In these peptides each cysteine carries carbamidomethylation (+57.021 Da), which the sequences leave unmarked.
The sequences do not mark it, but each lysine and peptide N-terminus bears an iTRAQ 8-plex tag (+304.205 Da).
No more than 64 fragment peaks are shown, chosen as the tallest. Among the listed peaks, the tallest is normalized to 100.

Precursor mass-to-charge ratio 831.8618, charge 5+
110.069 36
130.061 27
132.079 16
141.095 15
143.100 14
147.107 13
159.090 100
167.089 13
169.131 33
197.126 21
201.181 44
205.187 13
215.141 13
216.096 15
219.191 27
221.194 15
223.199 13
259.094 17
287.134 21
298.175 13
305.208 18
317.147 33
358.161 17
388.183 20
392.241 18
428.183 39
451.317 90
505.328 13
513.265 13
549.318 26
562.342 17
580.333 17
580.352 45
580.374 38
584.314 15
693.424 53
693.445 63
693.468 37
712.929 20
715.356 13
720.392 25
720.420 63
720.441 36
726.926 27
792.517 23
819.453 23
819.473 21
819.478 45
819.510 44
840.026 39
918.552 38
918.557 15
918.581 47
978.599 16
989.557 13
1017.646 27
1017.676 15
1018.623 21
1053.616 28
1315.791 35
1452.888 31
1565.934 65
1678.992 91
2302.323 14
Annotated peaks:
mz,ion
451.317,y1
580.352,y2
693.445,y3
792.517,y4
978.599,y5
392.241,b1
505.328,b2
720.420,b4
819.478,b5
918.557,b6
1315.791,b11
726.926,b12++
1565.934,b13
1678.992,b14
840.026,b14++
989.557,b17++
1053.616,b18++
2302.323,b20
562.342,y2-H2O
215.141,int LT
216.096,int TN
287.134,int SQA
298.175,int LPS
317.147,int TSQ
358.161,int IED
388.183,int TSQA
513.265,int PVTSQ
110.069,imm(H)
159.090,imm(W)
Putative peptide: SLTNVVVLGAGHLLPSDQPVTSQAMIEDWVLEK, probability 0.99
Elemental formula: C172[13C]14H304N46[15N]2O56S | Calculated mass: 4154.2547 Da | Error: +4.3 ppm | Intensity explained: 53% | Cleavages seen: 17 of 32

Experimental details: Species sampled: Arachis hypogaea. The sample: run type: fraction series; material: shell; extract: high-pH reversed-phase peptide fraction; itraq channels: mixed treatment conditions. Digestion was done with trypsin. Data acquired on TripleTOF 5600.